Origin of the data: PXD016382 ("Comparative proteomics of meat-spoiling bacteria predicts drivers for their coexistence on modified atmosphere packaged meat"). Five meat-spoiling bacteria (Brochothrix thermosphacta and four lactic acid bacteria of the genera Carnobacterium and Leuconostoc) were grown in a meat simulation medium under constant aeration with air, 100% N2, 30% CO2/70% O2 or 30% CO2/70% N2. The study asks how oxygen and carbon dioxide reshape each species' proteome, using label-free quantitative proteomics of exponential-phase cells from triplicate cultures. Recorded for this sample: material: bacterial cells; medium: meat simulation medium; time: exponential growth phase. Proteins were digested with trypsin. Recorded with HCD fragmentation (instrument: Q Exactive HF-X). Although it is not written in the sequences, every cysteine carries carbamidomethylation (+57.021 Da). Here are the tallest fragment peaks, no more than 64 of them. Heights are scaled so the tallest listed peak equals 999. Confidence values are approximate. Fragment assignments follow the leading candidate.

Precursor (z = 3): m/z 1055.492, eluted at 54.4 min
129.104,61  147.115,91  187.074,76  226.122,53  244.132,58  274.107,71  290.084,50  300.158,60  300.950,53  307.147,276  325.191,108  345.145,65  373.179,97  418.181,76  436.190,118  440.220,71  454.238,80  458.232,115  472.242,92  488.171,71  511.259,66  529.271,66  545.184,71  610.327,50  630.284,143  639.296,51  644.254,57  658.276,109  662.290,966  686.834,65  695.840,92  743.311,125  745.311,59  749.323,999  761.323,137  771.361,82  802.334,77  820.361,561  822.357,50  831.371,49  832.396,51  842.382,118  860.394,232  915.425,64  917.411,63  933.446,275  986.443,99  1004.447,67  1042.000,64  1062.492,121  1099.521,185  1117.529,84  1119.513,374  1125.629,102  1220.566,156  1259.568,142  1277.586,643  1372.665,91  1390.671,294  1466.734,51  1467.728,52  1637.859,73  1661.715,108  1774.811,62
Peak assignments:
y1 +K	147.115
y2 +C	307.147
y3 +E	436.190
y5 +PE	662.290
y6 +S	749.323
y7 +A	820.361
y8 +L	933.446
y9 +E	1062.492
y10 +G	1119.513
y11 +T	1220.566
y12 +G	1277.586
y12++	639.296
y13 +I	1390.671
y13++	695.840
b3 +GVS	244.132
b5 +VE	472.242
b7 +CE	761.323
b8 +V	860.394
b9 +G	917.411
b10 +S	1004.447
b11 +I	1117.529
b17	1661.715
b18 +I	1774.811
y3-H2O	418.181
y12-H2O	1259.568
y12-H2O++	630.284
y13-H2O	1372.665
y13-H2O++	686.834
b3-H2O	226.122
b4-H2O	325.191
b5-H2O	454.238
b7-H2O	743.311
b8-H2O	842.382
b10-H2O	986.443
b11-H2O	1099.521
a2	129.104
a8	832.396
int(GE)	187.074
int(EC)	290.084
int(GEL)	300.158
int(GTGE)	345.145
Best candidate: GVSVECEVGSIGGEEDGIIGTGELASPEECK (0.99)
Elemental formula: C129H210N34O54S2
Share of listed intensity explained: 82%
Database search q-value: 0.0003
Precursor neutral mass: 3163.454 Da
Another precursor seems to contribute: SGEVVGLSNQDANILTTNFK (2+, m/z 1054.05): b3 274.107, b4 373.179, b6 529.271, y5 610.327